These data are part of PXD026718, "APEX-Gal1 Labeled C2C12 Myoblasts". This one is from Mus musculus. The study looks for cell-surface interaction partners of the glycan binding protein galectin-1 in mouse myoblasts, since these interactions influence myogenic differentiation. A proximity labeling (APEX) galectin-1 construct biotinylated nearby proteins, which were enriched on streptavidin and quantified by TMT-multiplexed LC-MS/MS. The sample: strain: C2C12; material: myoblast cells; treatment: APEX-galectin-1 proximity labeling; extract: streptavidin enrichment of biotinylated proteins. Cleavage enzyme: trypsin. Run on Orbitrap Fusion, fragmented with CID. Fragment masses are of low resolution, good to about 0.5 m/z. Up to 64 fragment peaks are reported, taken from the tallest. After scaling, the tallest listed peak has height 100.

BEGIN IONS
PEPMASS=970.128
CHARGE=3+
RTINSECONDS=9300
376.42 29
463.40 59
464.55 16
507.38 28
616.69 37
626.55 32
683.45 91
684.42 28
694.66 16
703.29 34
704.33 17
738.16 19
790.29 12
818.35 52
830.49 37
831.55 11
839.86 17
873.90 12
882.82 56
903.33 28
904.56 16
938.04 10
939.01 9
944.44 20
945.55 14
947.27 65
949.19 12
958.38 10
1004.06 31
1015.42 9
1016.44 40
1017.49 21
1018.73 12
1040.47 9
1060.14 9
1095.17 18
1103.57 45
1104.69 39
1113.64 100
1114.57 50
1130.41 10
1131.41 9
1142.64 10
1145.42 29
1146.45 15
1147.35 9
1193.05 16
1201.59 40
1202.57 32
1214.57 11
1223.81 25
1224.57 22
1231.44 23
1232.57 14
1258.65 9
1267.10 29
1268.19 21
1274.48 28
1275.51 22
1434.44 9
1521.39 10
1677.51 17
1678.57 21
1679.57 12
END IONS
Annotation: y1 (376.42); y2 (463.40); y3 (626.55); y4 (683.45); y5 (830.49); y6 (944.44); y7 (1015.42); y8 (1130.41); y9 (1231.44); y9++ (616.69); y11++ (694.66); y12++ (738.16); y13++ (818.35); y14++ (882.82); y17++ (1060.14); y18++ (1103.57); y20++ (1201.59); b4 (507.38); b6 (703.29); b7 (790.29); b8 (903.33); b9 (1016.44); b10 (1145.42); b11 (1274.48); b15++ (839.86); b20++ (1113.64); b22++ (1223.81); b23++ (1267.10); y15++ or b17++ (947.27); y9-NH3 or b22-H2O++ (1214.57); y2 isotope (464.55); y4 isotope (684.42); b6 isotope (704.33); y5 isotope (831.55); y6 isotope (945.55); b9 isotope (1017.49); y8 isotope (1131.41); b10 isotope (1146.45); y9 isotope (1232.57); b11 isotope (1275.51)
Best candidate: AC[Carbamidomethyl]QFPVSLLEEC[Carbamidomethyl]SGVTDANFGYSK[TMT6plex]
Confidence: 0.99
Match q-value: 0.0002
Organism: Mus musculus
Observed mass: 2907.362 Da